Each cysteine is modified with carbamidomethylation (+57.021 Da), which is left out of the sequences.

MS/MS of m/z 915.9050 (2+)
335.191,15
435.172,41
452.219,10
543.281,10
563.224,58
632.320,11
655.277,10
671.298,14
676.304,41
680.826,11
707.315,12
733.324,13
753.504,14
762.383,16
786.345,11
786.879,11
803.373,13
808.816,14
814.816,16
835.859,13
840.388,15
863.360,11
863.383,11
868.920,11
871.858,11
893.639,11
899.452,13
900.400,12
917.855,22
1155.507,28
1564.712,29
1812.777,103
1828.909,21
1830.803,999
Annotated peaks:
335.191,y3+ +TSK
840.388,y9+
1155.507,y14+
563.224,b5+
676.304,b6+ +L
733.324,b7+ +G
1564.712,y18-H2O+
1830.803,precursor+
Sequence: (-17.03)-QHGEQLGGGGSGGGGYNTSK
ID confidence: good
Modifications: cyclisation to pyroglutamate on the N-terminus | Formula: C74H111N25O30 | Precursor error: +1.4 ppm | Explained intensity: 73% | Backbone bonds with an ion: 5 of 19 | Organism: Mus musculus | Observed mass: 1829.795 Da | Stretches of unproven order: Q1-Q5, G8-S11, G12-N17, T18-K20

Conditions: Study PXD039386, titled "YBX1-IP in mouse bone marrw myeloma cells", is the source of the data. This one is from Mus musculus. The sample: material: bone marrow myeloma cells; treatment: immunoprecipitation with anti-YBX1 antibody; extract: YBX1 immunoprecipitate, in-gel trypsin digest. Cleaved with trypsin. Fragment spectra were generated by CID and measured on Q Exactive HF.